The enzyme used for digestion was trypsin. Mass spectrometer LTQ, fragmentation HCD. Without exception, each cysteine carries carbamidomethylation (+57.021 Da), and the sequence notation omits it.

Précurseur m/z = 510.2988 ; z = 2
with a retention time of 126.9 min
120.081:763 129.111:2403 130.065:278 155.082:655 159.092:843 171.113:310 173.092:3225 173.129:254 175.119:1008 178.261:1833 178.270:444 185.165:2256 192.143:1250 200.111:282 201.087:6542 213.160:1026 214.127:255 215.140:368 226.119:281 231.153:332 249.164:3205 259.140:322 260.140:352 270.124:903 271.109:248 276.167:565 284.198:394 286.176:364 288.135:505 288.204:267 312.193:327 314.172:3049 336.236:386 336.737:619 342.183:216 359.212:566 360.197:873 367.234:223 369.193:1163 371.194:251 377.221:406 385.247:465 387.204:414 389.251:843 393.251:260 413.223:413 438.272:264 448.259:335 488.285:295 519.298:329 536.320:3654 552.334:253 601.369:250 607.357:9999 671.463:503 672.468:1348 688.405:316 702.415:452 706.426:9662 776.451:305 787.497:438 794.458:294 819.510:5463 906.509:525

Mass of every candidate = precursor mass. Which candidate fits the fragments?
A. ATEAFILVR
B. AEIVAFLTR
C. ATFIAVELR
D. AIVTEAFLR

B, that is, AEIVAFLTR.

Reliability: very strong
Peak assignments: y5 (607.357); y6 (706.426); b2 (201.087); y7 (819.510); y4 (536.320); a2 (173.092); b3 (314.172); int IV-CO (185.165); int IV (213.160); y1 (175.119); y3 (389.251); imm F (120.081); y2 (276.167); int IVA (284.198); int LT (215.140); a3 (286.176); y4-NH3 (519.298); y2-NH3 (259.140); int VA (171.113)